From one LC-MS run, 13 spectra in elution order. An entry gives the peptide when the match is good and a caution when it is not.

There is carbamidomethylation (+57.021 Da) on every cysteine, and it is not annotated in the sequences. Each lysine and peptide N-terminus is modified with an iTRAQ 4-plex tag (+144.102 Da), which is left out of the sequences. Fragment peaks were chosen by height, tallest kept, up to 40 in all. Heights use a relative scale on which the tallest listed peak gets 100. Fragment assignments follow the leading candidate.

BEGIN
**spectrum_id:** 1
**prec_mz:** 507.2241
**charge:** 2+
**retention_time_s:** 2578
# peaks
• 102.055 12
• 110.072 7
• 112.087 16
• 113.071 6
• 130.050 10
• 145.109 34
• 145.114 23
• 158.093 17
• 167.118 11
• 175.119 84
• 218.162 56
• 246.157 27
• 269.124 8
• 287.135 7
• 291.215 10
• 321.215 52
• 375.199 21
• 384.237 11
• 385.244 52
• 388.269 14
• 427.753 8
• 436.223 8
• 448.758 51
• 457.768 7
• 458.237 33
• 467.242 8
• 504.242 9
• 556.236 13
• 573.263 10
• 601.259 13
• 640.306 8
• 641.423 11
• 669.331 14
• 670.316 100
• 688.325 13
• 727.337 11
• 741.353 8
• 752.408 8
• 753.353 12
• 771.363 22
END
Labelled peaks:
175.119	y1
375.199	y3
504.242	y4
246.157	b1
158.093	y1-NH3
287.135	y2-NH3
573.263	y5-H3PO4
670.316	y6-H3PO4
741.353	b6-H3PO4
218.162	a1
458.237	precursor-H3PO4++
102.055	immonium E
112.087	immonium R-NH3
145.109	whole tag
Proposed sequence: TPS[+79.9663]EAER
ID confidence: moderate
Other candidates: T[+79.9663]PSEAER - very weak
The site of the modification is ambiguous.
Species: Mus musculus

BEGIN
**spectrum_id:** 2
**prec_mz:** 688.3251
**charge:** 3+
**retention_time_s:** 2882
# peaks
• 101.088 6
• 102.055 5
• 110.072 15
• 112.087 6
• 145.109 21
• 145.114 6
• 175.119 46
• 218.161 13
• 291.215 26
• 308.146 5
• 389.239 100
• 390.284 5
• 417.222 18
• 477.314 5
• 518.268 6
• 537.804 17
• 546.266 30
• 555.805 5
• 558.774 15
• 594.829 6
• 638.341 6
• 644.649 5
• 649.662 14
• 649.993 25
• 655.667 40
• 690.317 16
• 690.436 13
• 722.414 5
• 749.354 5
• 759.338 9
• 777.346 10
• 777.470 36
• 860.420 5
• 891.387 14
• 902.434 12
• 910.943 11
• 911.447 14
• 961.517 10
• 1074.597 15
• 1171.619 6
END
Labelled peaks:
175.119	y1
690.436	y5
777.470	y6
389.239	y6++
417.222	b3
546.266	b4
690.317	b6
777.346	b7
891.387	b8
961.517	y8-H3PO4
1074.597	y9-H3PO4
537.804	y9-H3PO4++
594.829	y10-H3PO4++
638.341	y11-H3PO4++
860.420	y16-H3PO4++
759.338	b7-H2O
218.161	a1
518.268	a4
749.354	a7
655.667	precursor-H3PO4+++
102.055	immonium E
112.087	immonium R-NH3
145.109	whole tag
Proposed sequence: TGNESGSNLS[+79.9663]DSGSVKR
ID confidence: very strong
Chemical formula: C73[13C]6H136N25[15N]2O35P
Monoisotopic mass: 2061.9572 Da
Matched intensity: 72%

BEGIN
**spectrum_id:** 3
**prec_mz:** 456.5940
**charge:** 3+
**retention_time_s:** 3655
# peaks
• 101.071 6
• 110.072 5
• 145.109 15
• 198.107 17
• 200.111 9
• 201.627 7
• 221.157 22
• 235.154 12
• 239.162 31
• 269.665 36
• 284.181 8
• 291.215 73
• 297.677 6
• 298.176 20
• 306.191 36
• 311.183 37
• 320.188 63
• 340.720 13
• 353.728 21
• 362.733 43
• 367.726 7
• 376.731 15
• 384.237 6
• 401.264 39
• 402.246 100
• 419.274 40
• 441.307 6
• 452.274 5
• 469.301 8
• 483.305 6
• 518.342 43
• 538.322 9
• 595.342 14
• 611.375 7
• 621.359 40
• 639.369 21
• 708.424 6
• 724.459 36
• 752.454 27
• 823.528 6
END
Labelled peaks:
291.215	y1
419.274	y2
518.342	y3
469.301	b3
235.154	b3++
401.264	y2-H2O
402.246	y2-NH3
201.627	y2-NH3++
452.274	b3-NH3
538.322	b4-H3PO4
269.665	b4-H3PO4++
639.369	b5-H3PO4
320.188	b5-H3PO4++
752.454	b6-H3PO4
376.731	b6-H3PO4++
441.307	a3
101.071	immonium Q
145.109	whole tag
Proposed sequence: RPAS[+79.9663]TLVQK
ID confidence: strong
Chemical formula: C51[13C]6H103N16[15N]2O18P
Monoisotopic mass: 1366.7577 Da
Matched intensity: 57%
Species: Mus musculus

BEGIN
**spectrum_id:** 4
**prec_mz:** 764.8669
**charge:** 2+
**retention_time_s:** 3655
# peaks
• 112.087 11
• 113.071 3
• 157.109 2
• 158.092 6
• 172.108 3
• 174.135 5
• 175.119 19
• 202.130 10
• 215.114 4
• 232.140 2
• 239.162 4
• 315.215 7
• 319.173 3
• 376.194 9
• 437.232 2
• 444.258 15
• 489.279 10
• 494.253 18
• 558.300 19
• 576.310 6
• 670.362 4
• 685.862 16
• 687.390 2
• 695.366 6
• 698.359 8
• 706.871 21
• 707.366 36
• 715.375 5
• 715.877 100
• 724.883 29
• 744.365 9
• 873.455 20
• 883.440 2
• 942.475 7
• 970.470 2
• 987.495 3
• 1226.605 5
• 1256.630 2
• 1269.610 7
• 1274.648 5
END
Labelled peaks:
175.119	y1
232.140	y2
319.173	y3
376.194	y4
489.279	y5
202.130	b1
315.215	b2
444.258	b3
687.390	b5
873.455	b7
437.232	b7++
157.109	y1-H2O
158.092	y1-NH3
215.114	y2-NH3
558.300	y6-H3PO4
744.365	y8-H3PO4
987.495	y10-H3PO4
494.253	y10-H3PO4++
670.362	b5-NH3
942.475	b8-H3PO4
1256.630	b12-H3PO4
174.135	a1
715.877	precursor-H3PO4++
112.087	immonium R-NH3
Proposed sequence: GLESRADS[+79.9663]IGSGR
ID confidence: very strong
Chemical formula: C55[13C]3H102N20[15N]O25P
Monoisotopic mass: 1527.7164 Da
Matched intensity: 65%
Species: Mus musculus

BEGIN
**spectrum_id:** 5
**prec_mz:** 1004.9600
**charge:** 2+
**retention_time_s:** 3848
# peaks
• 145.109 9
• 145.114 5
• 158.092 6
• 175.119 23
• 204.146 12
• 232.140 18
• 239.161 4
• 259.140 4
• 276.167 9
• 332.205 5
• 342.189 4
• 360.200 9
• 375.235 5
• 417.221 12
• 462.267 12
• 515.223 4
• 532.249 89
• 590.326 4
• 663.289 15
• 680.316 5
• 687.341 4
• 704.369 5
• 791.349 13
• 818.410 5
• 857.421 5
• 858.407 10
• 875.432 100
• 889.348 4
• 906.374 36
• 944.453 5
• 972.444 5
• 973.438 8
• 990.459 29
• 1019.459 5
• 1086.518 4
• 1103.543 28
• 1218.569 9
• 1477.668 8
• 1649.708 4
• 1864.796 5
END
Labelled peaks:
175.119	y1
276.167	y2
375.235	y3
462.267	y4
590.326	y5
704.369	y6
818.410	y7
875.432	y8
232.140	b1
360.200	b2
417.221	b3
532.249	b4
663.289	b5
791.349	b6
906.374	b7
1019.459	b8
158.092	y1-NH3
259.140	y2-NH3
687.341	y6-NH3
857.421	y8-H2O
858.407	y8-NH3
972.444	y9-NH3
342.189	b2-H2O
515.223	b4-NH3
889.348	b7-NH3
204.146	a1
332.205	a2
145.109	whole tag
Proposed sequence: SQGDMQDLNGNNQSVTR isolated at M+1
ID confidence: strong
Chemical formula: C75[13C]3H130N27[15N]O32S
Monoisotopic mass: 2006.9198 Da
Matched intensity: 79%

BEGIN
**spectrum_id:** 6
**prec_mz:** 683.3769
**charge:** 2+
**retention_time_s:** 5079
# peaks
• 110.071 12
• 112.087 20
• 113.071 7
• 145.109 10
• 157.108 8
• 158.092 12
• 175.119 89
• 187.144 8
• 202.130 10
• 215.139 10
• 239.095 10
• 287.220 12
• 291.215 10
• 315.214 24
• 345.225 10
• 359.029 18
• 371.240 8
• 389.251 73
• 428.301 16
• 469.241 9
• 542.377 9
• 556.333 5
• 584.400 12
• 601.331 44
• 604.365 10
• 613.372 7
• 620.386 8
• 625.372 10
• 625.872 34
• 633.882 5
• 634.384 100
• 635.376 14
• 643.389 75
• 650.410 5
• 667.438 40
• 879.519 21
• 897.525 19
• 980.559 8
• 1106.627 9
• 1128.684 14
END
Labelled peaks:
175.119	y1
389.251	y3
601.331	y5
202.130	b1
315.214	b2
428.301	b3
584.400	b4
157.108	y1-H2O
158.092	y1-NH3
371.240	y3-H2O
667.438	b5-H3PO4
879.519	b7-H3PO4
980.559	b8-H3PO4
287.220	a2
634.384	precursor-H3PO4++
187.144	int TI-CO
215.139	int TI
112.087	immonium R-NH3
145.109	whole tag
Proposed sequence: GILRT[+79.9663]PDTIR
ID confidence: strong
Chemical formula: C53[13C]3H101N17[15N]O19P
Monoisotopic mass: 1364.7299 Da
Matched intensity: 63%

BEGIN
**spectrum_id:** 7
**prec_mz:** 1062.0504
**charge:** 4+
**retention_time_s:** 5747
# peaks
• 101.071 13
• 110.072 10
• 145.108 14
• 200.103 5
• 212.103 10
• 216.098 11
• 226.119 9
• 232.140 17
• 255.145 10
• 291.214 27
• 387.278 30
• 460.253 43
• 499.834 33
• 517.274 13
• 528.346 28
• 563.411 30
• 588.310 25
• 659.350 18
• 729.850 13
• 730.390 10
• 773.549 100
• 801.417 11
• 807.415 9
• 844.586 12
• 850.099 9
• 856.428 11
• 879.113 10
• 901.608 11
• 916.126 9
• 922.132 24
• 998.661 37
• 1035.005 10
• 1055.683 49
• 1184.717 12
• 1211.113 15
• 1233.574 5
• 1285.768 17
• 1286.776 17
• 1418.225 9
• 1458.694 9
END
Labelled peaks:
291.214	y1
563.411	y2
773.549	y4
387.278	y4++
844.586	y5
901.608	y6
998.661	y7
499.834	y7++
1055.683	y8
528.346	y8++
1184.717	y9
1285.768	y10
232.140	b1
460.253	b3
517.274	b4
588.310	b5
659.350	b6
730.390	b7
801.417	b8
1233.574	b12
1458.694	b14-H3PO4
729.850	b14-H3PO4++
856.428	b16-H3PO4++
200.103	int AQ
212.103	int GPG
216.098	int QS
226.119	int PGA
101.071	immonium Q
145.108	whole tag
1286.776	y10 13C
Proposed sequence: SLDGAAAAESTDRS[+79.9663]PRPTSAPAIAQSQVTEGPGAPIKK
ID confidence: strong
Chemical formula: C169[13C]9H299N51[15N]3O63P
Monoisotopic mass: 4244.1804 Da
Matched intensity: 85%
Species: Mus musculus

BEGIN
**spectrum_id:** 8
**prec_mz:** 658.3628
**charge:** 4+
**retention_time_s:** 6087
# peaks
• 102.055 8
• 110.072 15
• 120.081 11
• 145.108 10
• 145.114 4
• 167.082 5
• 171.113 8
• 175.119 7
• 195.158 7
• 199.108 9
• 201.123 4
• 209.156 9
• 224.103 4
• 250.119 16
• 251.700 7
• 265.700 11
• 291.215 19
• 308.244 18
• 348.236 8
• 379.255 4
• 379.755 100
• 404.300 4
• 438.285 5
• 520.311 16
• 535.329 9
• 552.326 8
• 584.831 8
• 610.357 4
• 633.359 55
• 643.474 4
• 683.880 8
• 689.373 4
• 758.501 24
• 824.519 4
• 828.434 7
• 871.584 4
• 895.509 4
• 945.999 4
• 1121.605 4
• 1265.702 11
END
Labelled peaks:
291.215	y1
438.285	y2
552.326	y3
824.519	y4
520.311	y6++
584.831	y7++
1265.702	y8
633.359	y8++
683.880	y9++
209.156	b1++
265.700	b2++
643.474	b3
758.501	b4
379.755	b4++
871.584	b5
535.329	b7-H3PO4++
171.113	int PT-CO
199.108	int PT
828.434	int PESQKN
102.055	immonium E
120.081	immonium F
145.108	whole tag
Proposed sequence: KLIDLES[+79.9663]PTPESQKNFK
ID confidence: very strong
Chemical formula: C104[13C]12H193N26[15N]4O36P
Monoisotopic mass: 2629.4215 Da
Matched intensity: 74%
Species: Mus musculus

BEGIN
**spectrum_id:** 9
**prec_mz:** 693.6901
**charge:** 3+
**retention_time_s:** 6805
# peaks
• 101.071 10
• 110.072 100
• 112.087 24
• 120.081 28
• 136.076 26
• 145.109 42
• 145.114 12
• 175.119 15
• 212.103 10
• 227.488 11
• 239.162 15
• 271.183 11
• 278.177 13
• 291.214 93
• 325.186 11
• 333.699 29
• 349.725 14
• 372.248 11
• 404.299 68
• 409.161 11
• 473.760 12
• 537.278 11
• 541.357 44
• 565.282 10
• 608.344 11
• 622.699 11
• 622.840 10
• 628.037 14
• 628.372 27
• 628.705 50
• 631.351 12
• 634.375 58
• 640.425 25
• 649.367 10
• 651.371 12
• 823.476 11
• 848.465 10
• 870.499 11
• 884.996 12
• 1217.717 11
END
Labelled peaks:
291.214	y1
404.299	y2
541.357	y3
271.183	y3++
640.425	y4
1217.717	y9
372.248	b2
110.072	immonium H
112.087	immonium R-NH3
120.081	immonium F
136.076	immonium Y
145.109	whole tag
Proposed sequence: ARS[+79.9663]RS[+79.9663]PLGFYVHLK
ID confidence: moderate
Other candidates: ARSRS[+79.9663]PLGFY[+79.9663]VHLK - very weak
The site of the modification is ambiguous.

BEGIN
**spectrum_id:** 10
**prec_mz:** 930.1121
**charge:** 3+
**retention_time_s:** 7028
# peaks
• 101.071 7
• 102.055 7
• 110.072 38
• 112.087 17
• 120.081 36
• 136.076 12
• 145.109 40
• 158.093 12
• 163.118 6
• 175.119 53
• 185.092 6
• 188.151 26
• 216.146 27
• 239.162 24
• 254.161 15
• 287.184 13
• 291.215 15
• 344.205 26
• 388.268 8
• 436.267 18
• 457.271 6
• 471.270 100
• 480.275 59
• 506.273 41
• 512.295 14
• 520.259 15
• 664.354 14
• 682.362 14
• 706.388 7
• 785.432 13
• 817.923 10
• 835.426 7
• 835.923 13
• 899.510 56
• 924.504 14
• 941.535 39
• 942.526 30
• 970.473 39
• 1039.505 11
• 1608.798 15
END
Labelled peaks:
175.119	y1
506.273	y4
1039.505	y8
520.259	y8++
216.146	b1
287.184	b2
344.205	b3
512.295	b5
158.093	y1-NH3
941.535	y8-H3PO4
471.270	y8-H3PO4++
682.362	b7-H3PO4
188.151	a1
185.092	int PS
254.161	int PR
101.071	immonium Q
112.087	immonium R-NH3
120.081	immonium F
145.109	whole tag
Proposed sequence: AAGPATS[+79.9663]PPRAQAFSDPRLS[+79.9663]PSFR
ID confidence: weak
Other candidates: AAGPAT[+79.9663]SPPRAQAFSDPRLS[+79.9663]PSFR - very weak
The site of the modification is ambiguous.
Species: Mus musculus

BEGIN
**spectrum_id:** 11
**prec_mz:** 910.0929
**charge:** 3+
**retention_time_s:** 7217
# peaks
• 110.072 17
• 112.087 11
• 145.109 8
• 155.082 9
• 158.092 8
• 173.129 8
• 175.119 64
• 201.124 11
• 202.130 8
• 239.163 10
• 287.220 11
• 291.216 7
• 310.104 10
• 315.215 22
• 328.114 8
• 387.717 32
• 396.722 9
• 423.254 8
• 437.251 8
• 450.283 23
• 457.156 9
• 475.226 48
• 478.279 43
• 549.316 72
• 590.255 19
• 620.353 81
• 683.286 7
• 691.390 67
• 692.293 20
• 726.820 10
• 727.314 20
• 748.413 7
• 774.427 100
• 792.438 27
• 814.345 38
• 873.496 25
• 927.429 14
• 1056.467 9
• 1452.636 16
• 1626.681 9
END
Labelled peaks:
175.119	y1
475.226	y4
590.255	y5
727.314	y6
814.345	y7
927.429	y8
1056.467	y9
202.130	b1
315.215	b2
478.279	b3
549.316	b4
620.353	b5
691.390	b6
792.438	b7
158.092	y1-NH3
1452.636	y13-H3PO4
726.820	y13-H3PO4++
774.427	b7-H2O
873.496	b8-H2O
287.220	a2
450.283	a3
173.129	int TV-CO
201.124	int TV
110.072	immonium H
112.087	immonium R-NH3
145.109	whole tag
Proposed sequence: GLYAAATVISSPS[+79.9663]TEELSHDQGDR
ID confidence: weak
Other candidates: GLYAAATVISSPST[+79.9663]EELSHDQGDR - very weak; GLYAAATVISS[+79.9663]PSTEELSHDQGDR - very weak
The site of the modification is ambiguous.
Species: Mus musculus

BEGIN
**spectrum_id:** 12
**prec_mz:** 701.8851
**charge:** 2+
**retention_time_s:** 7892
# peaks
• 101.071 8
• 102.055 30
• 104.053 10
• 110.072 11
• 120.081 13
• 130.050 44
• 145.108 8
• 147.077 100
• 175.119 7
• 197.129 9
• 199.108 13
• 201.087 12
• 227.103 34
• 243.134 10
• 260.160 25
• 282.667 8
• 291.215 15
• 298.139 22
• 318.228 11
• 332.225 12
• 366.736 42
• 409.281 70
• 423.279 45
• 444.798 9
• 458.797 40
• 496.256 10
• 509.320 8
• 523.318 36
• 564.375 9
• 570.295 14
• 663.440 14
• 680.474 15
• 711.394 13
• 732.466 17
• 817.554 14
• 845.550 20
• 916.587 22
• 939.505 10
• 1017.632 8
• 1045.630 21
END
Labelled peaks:
147.077	y1
260.160	y2
564.375	b2
663.440	b3
130.050	y1-NH3
243.134	y2-NH3
732.466	b4-H3PO4
366.736	b4-H3PO4++
845.550	b5-H3PO4
423.279	b5-H3PO4++
916.587	b6-H3PO4
458.797	b6-H3PO4++
1045.630	b7-H3PO4
523.318	b7-H3PO4++
201.087	int AE
101.071	immonium Q
102.055	immonium E
120.081	immonium F
145.108	whole tag
Proposed sequence: KFVS[+79.9663]LAELQ
ID confidence: very strong
Chemical formula: C56[13C]6H104N13[15N]2O19P
Monoisotopic mass: 1401.7513 Da
Matched intensity: 62%
Species: Mus musculus

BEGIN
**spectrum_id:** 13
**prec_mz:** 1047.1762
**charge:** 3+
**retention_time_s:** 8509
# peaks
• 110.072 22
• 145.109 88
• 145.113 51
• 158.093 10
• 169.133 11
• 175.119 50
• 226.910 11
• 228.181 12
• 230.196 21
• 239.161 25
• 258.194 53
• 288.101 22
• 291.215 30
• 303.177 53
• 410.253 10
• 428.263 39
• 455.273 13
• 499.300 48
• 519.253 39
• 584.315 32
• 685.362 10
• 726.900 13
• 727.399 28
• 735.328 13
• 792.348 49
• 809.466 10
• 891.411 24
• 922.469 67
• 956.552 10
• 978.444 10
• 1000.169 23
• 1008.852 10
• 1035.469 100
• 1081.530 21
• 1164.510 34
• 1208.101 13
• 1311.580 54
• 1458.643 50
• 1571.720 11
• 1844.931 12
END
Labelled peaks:
175.119	y1
303.177	y3
519.253	y5
735.328	y7
792.348	y8
891.411	y9
978.444	y10
1035.469	y11
1164.510	y12
1311.580	y13
1458.643	y14
1571.720	y15
922.469	y16++
258.194	b1
1081.530	b17++
158.093	y1-NH3
428.263	b3-H3PO4
499.300	b4-H3PO4
685.362	b6-H3PO4
230.196	a1
145.109	whole tag
Proposed sequence: LTS[+79.9663]AEGPVTTDKLFFEGSVGSESEAGR
ID confidence: strong
Other candidates: LT[+79.9663]SAEGPVTTDKLFFEGSVGSESEAGR - very weak
The site of the modification is ambiguous.
Chemical formula: C127[13C]6H212N33[15N]2O50P
Monoisotopic mass: 3138.5002 Da
Matched intensity: 70%
Species: Mus musculus

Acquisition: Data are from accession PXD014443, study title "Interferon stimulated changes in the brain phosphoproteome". The specimen is from Mus musculus. The study asks how type I interferon (IFN-α) changes protein phosphorylation in the brain. Primary mouse microglia and astrocytes were treated with IFN-α for 0, 5, 15 and 30 min, and cerebella of transgenic GIFN39 mice with brain-targeted IFN-α production were compared with wild-type mice. Conditions were multiplexed with isobaric labels, and peptides were split into phospho-enriched and non-phosphorylated populations with HILIC fractionation. Sample conditions: material: primary astrocytes; extract: singly phosphorylated peptides; fraction: 2. Protein digestion was performed with trypsin. Instrument for these spectra: Q Exactive.